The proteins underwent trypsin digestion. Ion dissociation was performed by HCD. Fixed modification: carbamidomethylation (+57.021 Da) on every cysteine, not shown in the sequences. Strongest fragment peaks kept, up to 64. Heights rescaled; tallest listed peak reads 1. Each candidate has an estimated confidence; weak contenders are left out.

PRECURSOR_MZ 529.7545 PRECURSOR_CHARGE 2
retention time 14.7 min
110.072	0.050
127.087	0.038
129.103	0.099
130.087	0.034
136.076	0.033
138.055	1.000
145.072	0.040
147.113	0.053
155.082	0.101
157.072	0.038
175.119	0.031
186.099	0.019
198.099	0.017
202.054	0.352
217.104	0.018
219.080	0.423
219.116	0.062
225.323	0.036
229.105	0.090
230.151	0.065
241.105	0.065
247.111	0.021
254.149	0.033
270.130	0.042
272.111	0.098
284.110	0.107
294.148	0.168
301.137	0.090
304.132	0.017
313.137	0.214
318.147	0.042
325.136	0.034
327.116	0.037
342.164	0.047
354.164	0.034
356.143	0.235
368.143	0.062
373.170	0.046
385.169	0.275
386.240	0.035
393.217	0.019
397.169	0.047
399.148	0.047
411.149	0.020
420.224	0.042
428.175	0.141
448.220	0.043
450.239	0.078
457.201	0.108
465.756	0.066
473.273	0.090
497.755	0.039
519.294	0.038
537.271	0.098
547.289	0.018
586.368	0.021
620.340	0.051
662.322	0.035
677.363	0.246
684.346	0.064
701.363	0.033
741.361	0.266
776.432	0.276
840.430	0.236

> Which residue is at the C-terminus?
K = lysine.

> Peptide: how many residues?
10 residues long.

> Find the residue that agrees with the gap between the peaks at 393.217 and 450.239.
Here the gap is 57.022, a match for glycine (G) with its residue mass of 57.021.

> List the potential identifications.
AM(ox)VGFSGVM(ox)K (confidence 0.99)

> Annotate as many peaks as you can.
129.10 = y1-H2O | 130.09 = y1-NH3 | 147.11 = y1 | 155.08 = b2-CH4SO | 219.08 = b2 | 230.15 = y2-CH4SO | 254.15 = b3-CH4SO | 294.15 = y2 | 304.13 = int(M(ox)VG) | 318.15 = b3 | 386.24 = y4-CH4SO | 393.22 = y3 | 450.24 = y4 | 473.27 = y5-CH4SO | 497.76 = p-CH4SO(2+) | 537.27 = y5 | 620.34 = y6-CH4SO | 677.36 = y7-CH4SO | 701.36 = b8-CH4SO | 741.36 = y7 | 776.43 = y8-CH4SO | 840.43 = y8

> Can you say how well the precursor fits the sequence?
The error is +0.8 ppm relative to the theoretical m/z of 529.7541.

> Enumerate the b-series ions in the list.
b2 and b3.

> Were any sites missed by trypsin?
No.